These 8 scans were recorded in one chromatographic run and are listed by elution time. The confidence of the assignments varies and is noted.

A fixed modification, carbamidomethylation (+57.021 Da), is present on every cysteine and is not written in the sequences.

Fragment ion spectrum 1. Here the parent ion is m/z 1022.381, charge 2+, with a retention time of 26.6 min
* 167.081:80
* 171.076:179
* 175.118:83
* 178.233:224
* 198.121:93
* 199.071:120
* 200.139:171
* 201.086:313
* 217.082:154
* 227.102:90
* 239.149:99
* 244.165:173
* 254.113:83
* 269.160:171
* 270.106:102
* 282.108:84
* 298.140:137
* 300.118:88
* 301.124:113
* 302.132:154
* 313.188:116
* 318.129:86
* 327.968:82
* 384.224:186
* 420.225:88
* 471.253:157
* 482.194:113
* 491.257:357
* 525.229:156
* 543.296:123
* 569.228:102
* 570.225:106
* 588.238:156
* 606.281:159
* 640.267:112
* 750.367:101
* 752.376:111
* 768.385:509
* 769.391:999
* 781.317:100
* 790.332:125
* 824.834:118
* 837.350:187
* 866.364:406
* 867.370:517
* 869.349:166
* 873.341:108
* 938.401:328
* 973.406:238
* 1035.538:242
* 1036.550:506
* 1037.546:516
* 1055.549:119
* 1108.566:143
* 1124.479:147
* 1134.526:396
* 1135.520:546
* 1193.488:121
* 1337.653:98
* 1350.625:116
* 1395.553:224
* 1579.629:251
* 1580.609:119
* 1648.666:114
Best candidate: AKS[+79.9663]PSSDS[+79.9663]WTCADASTGR (confidence 90%); else AKS[+79.9663]PSS[+79.9663]DSWTCADASTGR (confidence 5%)
PTMs: phosphorylation on S3 and phosphorylation on S8 | Molecular formula: C75H120N24O37P2S | Calculated mass: 2042.7442 Da
Ion assignments for the first candidate:
| m/z | ion |
|---|---|
| 175.12 | y1 |
| 420.23 | y4 |
| 491.26 | y5 |
| 606.28 | y6 |
| 837.35 | y8 |
| 938.40 | y9 |
| 1124.48 | y10 |
| 200.14 | b2 |
| 1193.49 | y11-H3PO4 |
| 1395.55 | y13-H3PO4 |
| 1579.63 | y15-H3PO4 |
| 790.33 | y15-H3PO4++ |
| 269.16 | b3-H3PO4 |

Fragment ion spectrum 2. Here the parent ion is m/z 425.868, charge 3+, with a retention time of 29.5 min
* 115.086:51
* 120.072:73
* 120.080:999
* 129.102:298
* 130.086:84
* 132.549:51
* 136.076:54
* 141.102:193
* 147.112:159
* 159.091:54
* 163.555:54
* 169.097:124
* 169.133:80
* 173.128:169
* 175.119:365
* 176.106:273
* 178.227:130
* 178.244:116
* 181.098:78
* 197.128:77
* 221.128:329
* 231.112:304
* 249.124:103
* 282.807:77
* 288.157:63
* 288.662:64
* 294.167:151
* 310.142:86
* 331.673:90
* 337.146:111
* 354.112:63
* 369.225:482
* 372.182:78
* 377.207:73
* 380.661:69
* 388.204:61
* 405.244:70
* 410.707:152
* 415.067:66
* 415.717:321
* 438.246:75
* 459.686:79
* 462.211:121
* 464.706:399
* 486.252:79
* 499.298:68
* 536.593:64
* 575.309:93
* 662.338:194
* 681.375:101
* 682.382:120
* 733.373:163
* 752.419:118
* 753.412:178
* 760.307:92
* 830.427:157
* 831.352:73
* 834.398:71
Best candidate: FTVPASHS[+79.9663]PPR (confidence 99%)
PTMs: phosphorylation on S8 | Molecular formula: C54H83N16O18P | Calculated mass: 1274.5809 Da
Ion assignments:
| m/z | ion |
|---|---|
| 175.12 | y1 |
| 369.23 | y3 |
| 337.15 | y5++ |
| 380.66 | y6++ |
| 831.35 | y7 |
| 464.71 | y8++ |
| 310.14 | y8+++ |
| 249.12 | b2 |
| 438.25 | y4-H3PO4 |
| 575.31 | y5-H3PO4 |
| 288.16 | y5-H3PO4++ |
| 662.34 | y6-H3PO4 |
| 331.67 | y6-H3PO4++ |
| 733.37 | y7-H3PO4 |
| 830.43 | y8-H3PO4 |
| 415.72 | y8-H3PO4++ |
| 231.11 | b2-H2O |
| 221.13 | a2 |
| 141.10 | internal PA-CO |
| 169.10 | internal PA |
| 169.13 | internal VP-CO |
| 197.13 | internal VP |
| 120.08 | imm(F) |

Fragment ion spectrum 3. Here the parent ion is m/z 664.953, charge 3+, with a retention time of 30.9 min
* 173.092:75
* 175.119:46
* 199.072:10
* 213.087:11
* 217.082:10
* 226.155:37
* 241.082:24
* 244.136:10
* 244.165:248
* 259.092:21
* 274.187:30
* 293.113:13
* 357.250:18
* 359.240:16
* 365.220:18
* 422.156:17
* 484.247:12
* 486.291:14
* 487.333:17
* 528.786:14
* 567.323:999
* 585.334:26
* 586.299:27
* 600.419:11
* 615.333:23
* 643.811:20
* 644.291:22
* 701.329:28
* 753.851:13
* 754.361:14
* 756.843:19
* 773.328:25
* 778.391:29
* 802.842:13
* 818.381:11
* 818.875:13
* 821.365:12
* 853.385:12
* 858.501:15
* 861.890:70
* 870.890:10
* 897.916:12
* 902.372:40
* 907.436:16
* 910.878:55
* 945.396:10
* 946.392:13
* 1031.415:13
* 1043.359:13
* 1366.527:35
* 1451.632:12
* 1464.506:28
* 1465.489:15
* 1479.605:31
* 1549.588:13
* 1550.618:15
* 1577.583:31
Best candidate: TASETRSEGS[+79.9663]EYEEIPK (confidence 45%); else TASETRS[+79.9663]EGSEYEEIPK (confidence 35%); else TASET[+79.9663]RSEGSEYEEIPK (confidence 15%)
Ion assignments for the first candidate:
| m/z | ion |
|---|---|
| 244.17 | y2 |
| 357.25 | y3 |
| 486.29 | y4 |
| 615.33 | y5 |
| 778.39 | y6 |
| 907.44 | y7 |
| 802.84 | y13++ |
| 910.88 | y15++ |
| 946.39 | y16++ |
| 173.09 | b2 |
| 226.16 | y2-H2O |
| 753.85 | y13-H3PO4++ |
| 818.38 | y14-H3PO4++ |
| 861.89 | y15-H3PO4++ |
| 902.37 | b9-NH3 |
| 422.16 | internal EYE |
| 818.88 | y14-H3PO4++ M+1 |

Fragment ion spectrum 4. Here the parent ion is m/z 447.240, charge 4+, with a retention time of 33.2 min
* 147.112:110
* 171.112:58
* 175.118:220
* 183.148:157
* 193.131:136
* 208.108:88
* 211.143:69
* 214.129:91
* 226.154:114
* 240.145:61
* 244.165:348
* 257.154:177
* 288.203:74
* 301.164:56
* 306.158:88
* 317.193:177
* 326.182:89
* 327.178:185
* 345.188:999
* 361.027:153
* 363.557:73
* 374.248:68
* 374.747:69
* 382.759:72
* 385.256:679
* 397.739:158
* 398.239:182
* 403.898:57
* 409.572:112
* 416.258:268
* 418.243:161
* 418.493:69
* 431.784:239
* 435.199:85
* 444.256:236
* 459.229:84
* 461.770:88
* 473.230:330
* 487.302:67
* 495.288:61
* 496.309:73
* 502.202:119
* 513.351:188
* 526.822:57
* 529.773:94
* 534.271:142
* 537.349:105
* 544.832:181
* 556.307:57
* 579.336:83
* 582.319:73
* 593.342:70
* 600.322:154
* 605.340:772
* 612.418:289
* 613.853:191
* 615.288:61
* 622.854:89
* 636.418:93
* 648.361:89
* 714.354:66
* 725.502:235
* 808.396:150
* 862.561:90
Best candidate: RTSVSS[+79.9663]PEHLVKPLR (confidence 90%); else RTSVS[+79.9663]SPEHLVKPLR (confidence 10%)
PTMs: phosphorylation on S6 | Molecular formula: C74H129N24O25P | Calculated mass: 1784.9298 Da
Ion assignments for the first candidate:
| m/z | ion |
|---|---|
| 175.12 | y1 |
| 288.20 | y2 |
| 385.26 | y3 |
| 193.13 | y3++ |
| 513.35 | y4 |
| 612.42 | y5 |
| 725.50 | y6 |
| 862.56 | y7 |
| 431.78 | y7++ |
| 496.31 | y8++ |
| 544.83 | y9++ |
| 363.56 | y9+++ |
| 345.19 | b3 |
| 444.26 | b4 |
| 487.30 | y8-H2O++ |
| 622.85 | y11-H3PO4++ |
| 240.15 | b2-H2O |
| 327.18 | b3-H2O |
| 317.19 | a3 |
| 416.26 | a4 |
| 183.15 | internal PL-CO |
| 211.14 | internal PL |
| 226.15 | internal KP |

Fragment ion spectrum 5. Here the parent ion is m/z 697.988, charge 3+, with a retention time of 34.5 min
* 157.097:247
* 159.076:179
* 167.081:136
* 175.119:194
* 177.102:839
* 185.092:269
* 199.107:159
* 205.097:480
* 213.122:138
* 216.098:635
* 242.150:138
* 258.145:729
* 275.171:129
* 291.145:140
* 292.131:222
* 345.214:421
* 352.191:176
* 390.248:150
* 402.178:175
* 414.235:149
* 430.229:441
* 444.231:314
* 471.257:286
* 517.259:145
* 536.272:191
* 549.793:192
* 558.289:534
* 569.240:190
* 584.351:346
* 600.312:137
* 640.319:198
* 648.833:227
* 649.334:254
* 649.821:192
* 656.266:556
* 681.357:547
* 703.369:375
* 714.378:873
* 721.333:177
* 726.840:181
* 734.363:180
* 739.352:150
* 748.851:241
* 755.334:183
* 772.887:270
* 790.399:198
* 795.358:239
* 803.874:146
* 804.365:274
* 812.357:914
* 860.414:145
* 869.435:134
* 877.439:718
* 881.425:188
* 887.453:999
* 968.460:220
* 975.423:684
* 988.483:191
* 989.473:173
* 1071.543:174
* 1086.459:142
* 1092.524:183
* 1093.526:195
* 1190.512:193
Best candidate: MGPSSS[+79.9663]PIPSPSPSPTDSKR (confidence 35%); else MGPSSSPIPS[+79.9663]PSPSPTDSKR (confidence 30%); else MGPSS[+79.9663]SPIPSPSPSPTDSKR (confidence 10%); else MGPS[+79.9663]SSPIPSPSPSPTDSKR (confidence 10%)
Ion assignments for the first candidate:
| m/z | ion |
|---|---|
| 175.12 | y1 |
| 390.25 | y3 |
| 703.37 | y6 |
| 352.19 | y6++ |
| 790.40 | y7 |
| 887.45 | y8 |
| 444.23 | y8++ |
| 1071.54 | y10 |
| 536.27 | y10++ |
| 860.41 | y16++ |
| 869.44 | y8-H2O |
| 739.35 | b8-H3PO4 |

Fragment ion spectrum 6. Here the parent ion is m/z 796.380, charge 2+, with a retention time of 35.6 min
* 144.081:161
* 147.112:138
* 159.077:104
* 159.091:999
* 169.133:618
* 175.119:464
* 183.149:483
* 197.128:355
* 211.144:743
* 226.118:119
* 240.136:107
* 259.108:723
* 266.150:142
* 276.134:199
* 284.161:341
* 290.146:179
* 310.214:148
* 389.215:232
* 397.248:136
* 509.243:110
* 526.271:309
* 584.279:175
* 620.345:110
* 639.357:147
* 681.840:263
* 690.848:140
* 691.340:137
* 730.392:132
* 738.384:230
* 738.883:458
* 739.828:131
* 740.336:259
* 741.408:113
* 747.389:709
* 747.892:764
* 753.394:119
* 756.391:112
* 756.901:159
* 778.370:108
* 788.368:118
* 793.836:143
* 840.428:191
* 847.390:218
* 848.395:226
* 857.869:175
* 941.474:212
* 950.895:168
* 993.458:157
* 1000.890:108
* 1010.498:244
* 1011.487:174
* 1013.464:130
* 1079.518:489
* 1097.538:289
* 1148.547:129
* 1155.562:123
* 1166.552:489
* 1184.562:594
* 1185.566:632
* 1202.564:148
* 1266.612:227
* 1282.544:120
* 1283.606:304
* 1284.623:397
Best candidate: LPVSSS[+79.9663]TSNLHVDR (confidence 85%); else LPVSS[+79.9663]STSNLHVDR (confidence 10%)
PTMs: phosphorylation on S6 | Molecular formula: C63H107N20O26P | Calculated mass: 1590.7403 Da
Ion assignments for the first candidate:
| m/z | ion |
|---|---|
| 175.12 | y1 |
| 290.15 | y2 |
| 389.22 | y3 |
| 526.27 | y4 |
| 639.36 | y5 |
| 753.39 | y6 |
| 840.43 | y7 |
| 941.47 | y8 |
| 1282.54 | y11 |
| 739.83 | y13++ |
| 211.14 | b2 |
| 310.21 | b3 |
| 397.25 | b4 |
| 509.24 | y4-NH3 |
| 1010.50 | y9-H3PO4 |
| 1097.54 | y10-H3PO4 |
| 1184.56 | y11-H3PO4 |
| 690.85 | y13-H3PO4++ |
| 1284.62 | b12-H2O |
| 183.15 | a2 |
| 747.39 | p-H3PO4++ |
| 266.15 | internal PVS-H2O |
| 284.16 | internal PVS |
| 747.89 | p-H3PO4++ M+1 |
| 1185.57 | y11-H3PO4 M+1 |

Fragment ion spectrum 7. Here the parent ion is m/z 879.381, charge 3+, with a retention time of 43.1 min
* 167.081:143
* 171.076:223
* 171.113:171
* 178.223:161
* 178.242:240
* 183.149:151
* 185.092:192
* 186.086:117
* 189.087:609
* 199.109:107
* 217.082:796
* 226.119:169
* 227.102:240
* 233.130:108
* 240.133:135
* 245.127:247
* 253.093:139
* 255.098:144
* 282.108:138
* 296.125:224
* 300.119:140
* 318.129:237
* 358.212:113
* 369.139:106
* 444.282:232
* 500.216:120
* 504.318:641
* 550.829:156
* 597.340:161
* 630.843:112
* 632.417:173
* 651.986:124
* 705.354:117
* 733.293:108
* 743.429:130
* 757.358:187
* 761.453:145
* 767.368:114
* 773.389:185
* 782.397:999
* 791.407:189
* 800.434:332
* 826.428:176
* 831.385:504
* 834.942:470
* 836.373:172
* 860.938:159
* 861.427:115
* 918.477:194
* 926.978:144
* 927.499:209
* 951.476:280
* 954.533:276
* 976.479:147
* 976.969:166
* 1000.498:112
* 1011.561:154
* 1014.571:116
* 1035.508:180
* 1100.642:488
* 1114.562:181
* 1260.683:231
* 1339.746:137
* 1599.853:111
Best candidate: SETSS[+79.9663]NPSS[+79.9663]PEICPNKEKPFIK (confidence 45%); else SETS[+79.9663]SNPSS[+79.9663]PEICPNKEKPFIK (confidence 30%); else SETSSNPS[+79.9663]S[+79.9663]PEICPNKEKPFIK (confidence 10%)
Ion assignments for the first candidate:
| m/z | ion |
|---|---|
| 504.32 | y4 |
| 632.42 | y5 |
| 761.45 | y6 |
| 1100.64 | y9 |
| 550.83 | y9++ |
| 1260.68 | y10 |
| 630.84 | y10++ |
| 1599.85 | y13 |
| 800.43 | y13++ |
| 217.08 | b2 |
| 318.13 | b3 |
| 834.94 | y14-H3PO4++ |
| 926.98 | y16-H3PO4++ |
| 300.12 | b3-H2O |
| 189.09 | a2 |
| 358.21 | internal PFI |
| 500.22 | internal PEIC |

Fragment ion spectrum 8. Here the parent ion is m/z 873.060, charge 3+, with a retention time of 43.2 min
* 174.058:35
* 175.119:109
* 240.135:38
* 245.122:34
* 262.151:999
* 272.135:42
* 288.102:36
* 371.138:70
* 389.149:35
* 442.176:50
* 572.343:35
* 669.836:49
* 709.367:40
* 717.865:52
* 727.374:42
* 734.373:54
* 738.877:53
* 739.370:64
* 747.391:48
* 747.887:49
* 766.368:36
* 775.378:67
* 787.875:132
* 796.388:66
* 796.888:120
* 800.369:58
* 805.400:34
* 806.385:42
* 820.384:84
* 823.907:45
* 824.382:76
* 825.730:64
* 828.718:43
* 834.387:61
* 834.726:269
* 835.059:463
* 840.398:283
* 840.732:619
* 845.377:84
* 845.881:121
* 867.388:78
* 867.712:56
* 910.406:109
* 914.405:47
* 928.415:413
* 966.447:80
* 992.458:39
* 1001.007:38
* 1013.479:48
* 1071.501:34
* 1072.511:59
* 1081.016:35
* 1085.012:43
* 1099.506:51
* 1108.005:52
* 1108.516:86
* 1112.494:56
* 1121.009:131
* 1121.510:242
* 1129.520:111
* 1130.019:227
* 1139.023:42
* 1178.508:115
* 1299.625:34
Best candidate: [+42.0106]-MNTAPSRPS[+79.9663]PTRRDPYSFGDSR (confidence 80%); else [+42.0106]-MNTAPSRPSPT[+79.9663]RRDPYSFGDSR (confidence 10%)
Ion assignments for the first candidate:
| m/z | ion |
|---|---|
| 175.12 | y1 |
| 262.15 | y2 |
| 928.42 | y8 |
| 174.06 | b1 |
| 288.10 | b2 |
| 389.15 | b3 |
| 800.37 | b7 |
| 787.88 | b13++ |
| 845.38 | b14++ |
| 1121.01 | b19++ |
| 1178.51 | b20++ |
| 245.12 | y2-NH3 |
| 910.41 | y8-H2O |
| 371.14 | b3-H2O |
| 442.18 | b4-H2O |
| 966.45 | b9-H3PO4 |
| 738.88 | b13-H3PO4++ |
| 796.39 | b14-H3PO4++ |
| 1112.49 | b19-NH3++ |
| 1129.52 | b20-H3PO4++ |
| 840.40 | p-H3PO4+++ |
| 867.39 | p-NH3+++ |
| 272.14 | internal RD |
| 796.89 | b14-H3PO4++ M+1 |
| 840.73 | p-H3PO4+++ M+1 |
| 845.88 | b14++ M+1 |
| 1121.51 | b19++ M+1 |
| 1130.02 | b20-H3PO4++ M+1 |

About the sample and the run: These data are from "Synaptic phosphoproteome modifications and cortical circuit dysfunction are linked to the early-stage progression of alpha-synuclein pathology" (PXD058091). The sample originates from Mus musculus. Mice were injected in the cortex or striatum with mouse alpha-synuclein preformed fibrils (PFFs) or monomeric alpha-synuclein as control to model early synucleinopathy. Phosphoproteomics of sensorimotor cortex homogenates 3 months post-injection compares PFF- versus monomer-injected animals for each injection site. Cortex homogenized in ammonium bicarbonate with inhibitors, acetone precipitated, reduced/alkylated (iodoethanol), barocycler trypsin digestion, C18 desalting, PolyMAC phosphopeptide enrichment; nanoLC C18 160-min gradient, Orbitrap Fusion Lumos DDA HCD. Sample details: strain: C57; material: sensorimotor cortex homogenate; treatment: alpha-synuclein preformed fibrils; time: 3 months post-injection; extract: phosphopeptide enrichment (PolyMAC). Proteins were digested with trypsin. The peptide ions were fragmented by HCD; the mass spectrometer was Orbitrap Fusion Lumos.